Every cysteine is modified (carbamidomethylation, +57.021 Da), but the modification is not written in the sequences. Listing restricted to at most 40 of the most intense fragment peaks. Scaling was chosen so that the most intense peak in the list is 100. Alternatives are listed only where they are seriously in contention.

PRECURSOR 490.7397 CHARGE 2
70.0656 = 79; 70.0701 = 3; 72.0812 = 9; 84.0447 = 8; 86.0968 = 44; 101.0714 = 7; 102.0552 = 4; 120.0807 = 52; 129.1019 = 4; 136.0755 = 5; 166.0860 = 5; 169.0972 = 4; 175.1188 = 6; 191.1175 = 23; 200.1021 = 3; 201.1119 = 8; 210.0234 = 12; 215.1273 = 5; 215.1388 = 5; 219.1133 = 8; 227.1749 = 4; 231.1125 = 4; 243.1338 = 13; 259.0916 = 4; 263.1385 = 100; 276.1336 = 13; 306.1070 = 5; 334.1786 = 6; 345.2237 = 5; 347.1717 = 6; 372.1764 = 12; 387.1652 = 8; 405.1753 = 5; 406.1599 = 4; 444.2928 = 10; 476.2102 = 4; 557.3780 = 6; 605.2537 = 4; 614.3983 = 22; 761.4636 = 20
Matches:
1. IEEFQAPF (99%)
PTMs: none | Error: -0.3 ppm | Matched intensity: 70% | Bonds covered: 5 of 7 | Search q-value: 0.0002 | Source protein: Transketolase (TGGT1_318310, S7VTA7) | Position in protein: 692-699 | Protein's organism: Toxoplasma gondii | Order taken from the database: I1-E2, F4-Q5
Peak identities:
- y1, 166.0860
- y2, 263.1385
- y3, 334.1786
- b2, 243.1338
- b3, 372.1764
- a2, 215.1388
- internal AP, 169.0972
- internal QA, 200.1021
- internal EE, 259.0916
- internal FQ, 276.1336
- internal FQA, 347.1717
- internal EFQ-H2O, 387.1652
- internal EFQ, 405.1753
- internal EEF, 406.1599
- internal EFQA, 476.2102
- Imm-P, 70.0656
- Imm-E-H2O, 84.0447
- Imm-L/I, 86.0968
- Imm-Q, 101.0714
- Imm-E, 102.0552
- Imm-F, 120.0807

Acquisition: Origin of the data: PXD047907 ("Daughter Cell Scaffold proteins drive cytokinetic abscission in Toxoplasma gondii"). Biological source: Toxoplasma gondii GT1. The study characterises Daughter Cell Scaffold proteins (DCS1, DCS2, PP2A-B2/DCS3) needed for cytokinetic abscission in Toxoplasma gondii tachyzoites. HA-tagged auxin-degradable strains and the parental Tir1 strain were used in anti-HA co-immunoprecipitations, with input and bound fractions analysed by mass spectrometry to find interacting partners. Experimental condition: material: tachyzoites. Proteins were proteolysed with trypsin. Measured on Q Exactive.